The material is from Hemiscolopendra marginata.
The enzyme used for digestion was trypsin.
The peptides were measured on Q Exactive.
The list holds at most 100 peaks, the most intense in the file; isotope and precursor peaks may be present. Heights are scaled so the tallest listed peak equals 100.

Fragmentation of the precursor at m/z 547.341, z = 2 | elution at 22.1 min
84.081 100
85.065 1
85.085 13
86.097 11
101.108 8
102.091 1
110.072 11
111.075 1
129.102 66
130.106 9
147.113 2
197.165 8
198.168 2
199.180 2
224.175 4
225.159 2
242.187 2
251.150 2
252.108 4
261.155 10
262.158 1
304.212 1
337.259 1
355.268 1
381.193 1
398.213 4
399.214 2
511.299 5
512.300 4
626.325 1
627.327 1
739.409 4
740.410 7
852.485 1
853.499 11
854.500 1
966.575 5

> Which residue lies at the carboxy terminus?
K, that is, lysine.

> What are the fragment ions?
| m/z | ion |
|---|---|
| 147.113 | y1 +K |
| 261.155 | y2 +N |
| 398.213 | y3 +H |
| 511.299 | y4 +L |
| 626.325 | y5 +D |
| 739.409 | y6 +L |
| 852.485 | y7 +I |
| 242.187 | b2 +KL |
| 355.268 | b3 +I |
| 129.102 | y1-H2O |
| 224.175 | b2-H2O |
| 225.159 | b2-NH3 |
| 337.259 | b3-H2O |
| 101.108 | a1 |
| 84.081 | Imm-K-NH3 |
| 86.097 | Imm-L/I |
| 110.072 | Imm-H |
| 85.085 | Imm-K-NH3 M+1 |
| 111.075 | Imm-H M+1 |
| 130.106 | y1-H2O M+1 |
| 262.158 | y2 M+1 |
| 399.214 | y3 M+1 |

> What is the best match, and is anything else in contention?
KLILDLHNK
Chance of being right: 0.99

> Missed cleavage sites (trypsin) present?
1 found, after K1.

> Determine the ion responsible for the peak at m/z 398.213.
The annotation at m/z 398.213 is y3, which stands for the last 3 residues (HNK), charge 1+.

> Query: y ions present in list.
y1, y2, y3, y4, y5, y6 and y7.

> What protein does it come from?
Cysteine-rich venom protein (A0A646QI21), residues 37 to 45 (other genes whose proteins hold it: 7).